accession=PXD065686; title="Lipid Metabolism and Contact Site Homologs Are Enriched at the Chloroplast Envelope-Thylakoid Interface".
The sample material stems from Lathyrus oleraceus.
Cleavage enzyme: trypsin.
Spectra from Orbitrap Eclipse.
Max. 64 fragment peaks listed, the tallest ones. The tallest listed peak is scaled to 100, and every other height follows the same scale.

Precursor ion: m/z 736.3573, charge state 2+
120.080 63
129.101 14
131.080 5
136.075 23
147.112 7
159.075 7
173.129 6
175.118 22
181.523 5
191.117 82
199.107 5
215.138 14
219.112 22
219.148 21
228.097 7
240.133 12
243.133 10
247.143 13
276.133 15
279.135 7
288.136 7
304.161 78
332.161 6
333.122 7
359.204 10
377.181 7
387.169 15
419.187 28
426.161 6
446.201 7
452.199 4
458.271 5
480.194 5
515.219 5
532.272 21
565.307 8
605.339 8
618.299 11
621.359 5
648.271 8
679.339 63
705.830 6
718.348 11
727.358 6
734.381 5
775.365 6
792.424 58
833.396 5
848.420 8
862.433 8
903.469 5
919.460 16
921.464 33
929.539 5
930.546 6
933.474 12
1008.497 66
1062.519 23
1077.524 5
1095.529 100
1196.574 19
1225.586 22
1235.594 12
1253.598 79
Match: AFGTSSELFIDER
Estimated confidence: 99%
Other contenders: -
Mods: none | Formula: C65H98N16O23 | Explained intensity: 70% | Cleavages seen: 11 of 12 | Protein match: Myb-like domain-containing protein (KIW84_054049, A0A9D5AGZ2) | Residues: 526-538 | Species: Pisum sativum | Measured neutral mass: 1470.700 Da
Peak labels:
mz,ion
175.118,y1
304.161,y2
419.187,y3
532.272,y4
679.339,y5
792.424,y6
921.464,y7
1008.497,y8
1095.529,y9
1196.574,y10
1253.598,y11
219.112,b2
276.133,b3
377.181,b4
1077.524,y9-H2O
1235.594,y11-H2O
618.299,y11-H2O^2+
446.201,b5-H2O
775.365,b8-H2O
191.117,a2
131.080,internal-GT-CO
159.075,internal-GT
215.138,internal-EL-CO
243.133,internal-EL
120.080,F immonium